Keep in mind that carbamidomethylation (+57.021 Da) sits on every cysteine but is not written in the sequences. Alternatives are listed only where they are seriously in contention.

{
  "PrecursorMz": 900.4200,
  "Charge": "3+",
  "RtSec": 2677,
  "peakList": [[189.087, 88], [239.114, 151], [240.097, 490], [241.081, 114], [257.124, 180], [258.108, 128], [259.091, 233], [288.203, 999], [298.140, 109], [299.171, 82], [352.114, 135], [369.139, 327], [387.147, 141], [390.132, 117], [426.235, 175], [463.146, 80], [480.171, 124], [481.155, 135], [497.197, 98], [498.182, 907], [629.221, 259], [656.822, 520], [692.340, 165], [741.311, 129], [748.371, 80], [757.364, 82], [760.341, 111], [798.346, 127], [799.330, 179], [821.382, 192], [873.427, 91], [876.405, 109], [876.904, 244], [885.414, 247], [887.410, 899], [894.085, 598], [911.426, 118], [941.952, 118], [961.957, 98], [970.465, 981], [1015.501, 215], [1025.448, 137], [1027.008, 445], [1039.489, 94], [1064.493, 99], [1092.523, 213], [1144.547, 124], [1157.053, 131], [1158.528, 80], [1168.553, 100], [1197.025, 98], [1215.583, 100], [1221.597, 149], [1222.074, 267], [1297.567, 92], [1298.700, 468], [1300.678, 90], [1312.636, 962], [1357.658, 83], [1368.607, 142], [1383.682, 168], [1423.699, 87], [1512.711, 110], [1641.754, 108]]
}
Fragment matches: b2-H2O = 239.114; b2-NH3 = 240.097; int(EE-H2O) = 241.081; b2 = 257.124; int(QE) = 258.108; int(EE) = 259.091; y2 = 288.203; int(EAP) = 298.140; int(GLQ) = 299.171; b3-NH3 = 369.139; int(QEE) = 387.147; int(EEM) = 390.132; int(PAEK) = 426.235; b4-H2O = 497.197; b4-NH3 = 498.182; b5-NH3 = 629.221; y11²⁺ = 656.822; y12²⁺ = 692.340; b7-H2O = 798.346; b7-NH3 = 799.330; y14²⁺ = 821.382; y15-H2O²⁺ = 876.405; y15-NH3²⁺ = 876.904; y15²⁺ = 885.414; y7 = 887.410; prec-H2O³⁺ = 894.085; b8-H2O = 911.426; y16²⁺ = 941.952; y17-NH3²⁺ = 961.957; y17²⁺ = 970.465; y8 = 1015.501; y18²⁺ = 1027.008; b9-H2O = 1039.489; y19²⁺ = 1092.523; y9 = 1144.547; y20²⁺ = 1157.053; b21-H2O²⁺ = 1197.025; y10 = 1215.583; b11-H2O = 1297.567; y11 = 1312.636; b12-H2O = 1368.607; y12 = 1383.682; y13 = 1512.711; y14 = 1641.754
Call: QQEEMLGLQEEAPAEKPEEEDLR isolated at M+1
Confidence: 90%
Modified residues: none | Molecular formula: C112H180N30O45S | Share of listed intensity explained: 82% | Backbone bonds with an ion: 16 of 22 | Measured neutral mass: 2698.238 Da (M+1 peak) | Residues the ladder does not order: P17-D21, L22-R23

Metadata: Source species: Homo sapiens. Conditions of this sample: material: serum antibodies; clinical group: pemphigus; extract: desmoglein affinity-purified (bound) fraction; method: LC-MS/MS, Q Exactive Plus. Peptides were produced with trypsin as the protease. Which fragmentation method? HCD.